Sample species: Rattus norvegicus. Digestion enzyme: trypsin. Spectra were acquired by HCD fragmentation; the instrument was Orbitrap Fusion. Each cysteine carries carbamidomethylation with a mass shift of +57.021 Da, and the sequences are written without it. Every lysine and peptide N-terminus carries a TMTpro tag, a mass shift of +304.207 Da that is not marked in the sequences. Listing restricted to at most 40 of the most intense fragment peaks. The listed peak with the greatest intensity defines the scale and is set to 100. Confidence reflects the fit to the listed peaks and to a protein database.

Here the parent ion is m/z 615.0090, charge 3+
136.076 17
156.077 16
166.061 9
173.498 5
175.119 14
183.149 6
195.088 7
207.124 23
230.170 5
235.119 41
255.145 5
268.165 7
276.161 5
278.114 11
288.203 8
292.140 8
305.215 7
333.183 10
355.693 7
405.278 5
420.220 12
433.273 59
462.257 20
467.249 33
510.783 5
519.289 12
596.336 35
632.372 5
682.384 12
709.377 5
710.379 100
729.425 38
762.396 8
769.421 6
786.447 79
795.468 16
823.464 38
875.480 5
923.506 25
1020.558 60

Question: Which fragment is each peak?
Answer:
m/z 175.119: y1 +R
m/z 420.220: y4 +GST
m/z 519.289: y5 +V
m/z 632.372: y6 +I
m/z 729.425: y7 +P
m/z 786.447: y8 +G
m/z 923.506: y9 +H
m/z 462.257: y9^2+
m/z 1020.558: y10 +P
m/z 510.783: y10^2+
m/z 433.273: b1 +Q
m/z 596.336: b2 +Y
m/z 710.379: b3 +N
m/z 823.464: b4 +I
m/z 769.421: y8-17
m/z 405.278: a1
m/z 682.384: a3
m/z 795.468: a4
m/z 195.088: internal-HG
m/z 207.124: internal-PH-28
m/z 235.119: internal-PH
m/z 268.165: internal-GPI
m/z 278.114: internal-YN
m/z 292.140: internal-PHG
m/z 136.076: imm(Y)
m/z 305.215: cleaved tag

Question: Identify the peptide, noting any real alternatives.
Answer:
#1 QYNIPHGPIVGSTR (0.99)

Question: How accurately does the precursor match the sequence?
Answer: Calculation gives m/z 615.0097, hence an error of -1.1 ppm.

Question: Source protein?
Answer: Emd protein (Emd, A0A0G2KAZ3), residues 18 to 31.